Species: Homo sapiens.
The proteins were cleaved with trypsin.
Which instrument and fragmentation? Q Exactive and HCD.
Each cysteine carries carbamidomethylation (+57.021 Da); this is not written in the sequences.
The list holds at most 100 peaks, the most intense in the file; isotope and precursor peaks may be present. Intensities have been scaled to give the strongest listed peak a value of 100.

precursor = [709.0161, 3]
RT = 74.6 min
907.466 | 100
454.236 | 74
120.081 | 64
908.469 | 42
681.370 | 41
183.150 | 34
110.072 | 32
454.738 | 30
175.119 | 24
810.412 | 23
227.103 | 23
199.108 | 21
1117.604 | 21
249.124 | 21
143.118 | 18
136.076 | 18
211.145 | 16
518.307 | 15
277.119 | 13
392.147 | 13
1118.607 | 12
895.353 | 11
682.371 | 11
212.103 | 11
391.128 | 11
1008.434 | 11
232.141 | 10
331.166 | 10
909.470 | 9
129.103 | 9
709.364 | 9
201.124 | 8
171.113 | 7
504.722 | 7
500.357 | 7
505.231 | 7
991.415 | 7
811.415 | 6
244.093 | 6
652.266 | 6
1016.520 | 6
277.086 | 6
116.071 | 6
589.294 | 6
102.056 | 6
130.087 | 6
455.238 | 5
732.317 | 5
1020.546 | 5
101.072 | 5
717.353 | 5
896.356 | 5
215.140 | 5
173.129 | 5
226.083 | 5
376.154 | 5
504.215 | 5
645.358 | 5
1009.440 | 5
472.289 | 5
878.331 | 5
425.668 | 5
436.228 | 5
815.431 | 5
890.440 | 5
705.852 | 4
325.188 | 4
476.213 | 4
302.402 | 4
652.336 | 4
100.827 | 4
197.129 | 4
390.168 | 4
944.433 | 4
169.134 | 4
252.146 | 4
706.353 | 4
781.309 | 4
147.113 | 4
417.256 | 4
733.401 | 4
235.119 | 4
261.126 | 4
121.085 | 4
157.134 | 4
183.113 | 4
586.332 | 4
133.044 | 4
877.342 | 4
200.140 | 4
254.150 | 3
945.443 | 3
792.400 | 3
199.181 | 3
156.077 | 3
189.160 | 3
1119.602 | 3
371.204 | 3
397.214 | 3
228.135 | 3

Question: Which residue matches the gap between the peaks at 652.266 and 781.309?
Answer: The gap equals 129.043 and corresponds to glutamate (E), which has a residue mass of 129.043.

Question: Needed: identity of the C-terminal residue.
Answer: Arginine (R).

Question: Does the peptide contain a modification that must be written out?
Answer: Yes, the peptide carries oxidation on M5 and a diglycine remnant of ubiquitin on K15.

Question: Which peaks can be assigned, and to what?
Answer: 175.119: y1 +R, 417.256: y2 +K[GG], 518.307: y3 +T, 681.370: y4 +Y, 810.412: y5 +E, 907.466: y6 +P, 454.236: y6²⁺, 1020.546: y7 +L, 1117.604: y8 +P, 277.119: b2 +FE, 392.147: b3 +D, 505.231: b4 +L, 652.266: b5 +M[Oxidation], 781.309: b6 +E, 895.353: b7 +N, 1008.434: b8 +L, 792.400: y5-H2O, 890.440: y6-NH3, 877.342: b7-H2O, 878.331: b7-NH3, 944.433: b8-CH4SO, 991.415: b8-NH3, 249.124: a2, 183.150: internal LP-CO, 199.108: internal PE-CO, 200.140: internal NL-CO, 211.145: internal LP, 226.083: internal EN-H2O, 227.103: internal PE, 228.135: internal NL, 244.093: internal EN, 261.126: internal LM[Oxidation], 277.086: internal M[Oxidation]E, 325.188: internal NLP, 376.154: internal DLM[Oxidation], 390.168: internal LM[Oxidation]E, 391.128: internal M[Oxidation]EN, 504.215: internal LM[Oxidation]EN, 102.056: imm. E, 120.081: imm. F, 136.076: imm. Y, 121.085: imm. F M+1, 454.738: y6²⁺ M+1, 455.238: y6²⁺ M+2, 682.371: y4 M+1, 811.415: y5 M+1, 896.356: b7 M+1, 908.469: y6 M+1, 909.470: y6 M+2, 945.443: b8-CH4SO M+1, 1009.440: b8 M+1, 1118.607: y8 M+1, 1119.602: y8 M+2

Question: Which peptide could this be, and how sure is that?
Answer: FEDLM[Oxidation]ENLPLPEYTK[GG]R (0.99)

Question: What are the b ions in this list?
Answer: b2, b3, b4, b5, b6, b7 and b8.

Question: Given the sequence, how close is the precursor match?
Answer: Theoretical m/z 709.0139; mass error +3.2 ppm.

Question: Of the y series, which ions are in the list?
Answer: y1, y2, y3, y4, y5, y6, y7 and y8.

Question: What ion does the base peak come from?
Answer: Identity of m/z 907.466: y6 - the last 6 residues (PEYTKR), charge 1+.